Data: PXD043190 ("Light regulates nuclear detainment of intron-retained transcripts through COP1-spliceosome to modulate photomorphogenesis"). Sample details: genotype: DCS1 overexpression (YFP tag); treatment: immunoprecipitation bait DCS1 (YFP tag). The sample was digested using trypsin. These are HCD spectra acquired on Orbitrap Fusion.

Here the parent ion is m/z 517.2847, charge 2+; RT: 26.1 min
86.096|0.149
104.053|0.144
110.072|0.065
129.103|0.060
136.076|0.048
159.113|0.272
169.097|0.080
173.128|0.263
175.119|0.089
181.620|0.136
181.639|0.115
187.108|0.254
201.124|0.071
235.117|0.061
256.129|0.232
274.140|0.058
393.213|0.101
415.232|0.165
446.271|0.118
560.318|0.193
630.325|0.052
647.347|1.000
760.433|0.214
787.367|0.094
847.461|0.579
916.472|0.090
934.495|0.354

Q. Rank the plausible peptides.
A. {"VSSISNGTIR": "99%"}

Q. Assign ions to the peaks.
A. 86.096 imm L/I | 159.113 a2 | 169.097 b2-H2O | 173.128 internal-SI-CO | 175.119 y1 | 187.108 b2 | 201.124 internal-SI | 256.129 b3-H2O | 274.140 b3 | 415.232 y8-H2O(2+) | 446.271 y4 | 560.318 y5 | 630.325 y6-NH3 | 647.347 y6 | 760.433 y7 | 847.461 y8 | 934.495 y9

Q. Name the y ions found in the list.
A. y1, y4, y5, y6, y7, y8 and y9.

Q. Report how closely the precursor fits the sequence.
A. The error is -1.5 ppm, given a calculated m/z of 517.2855.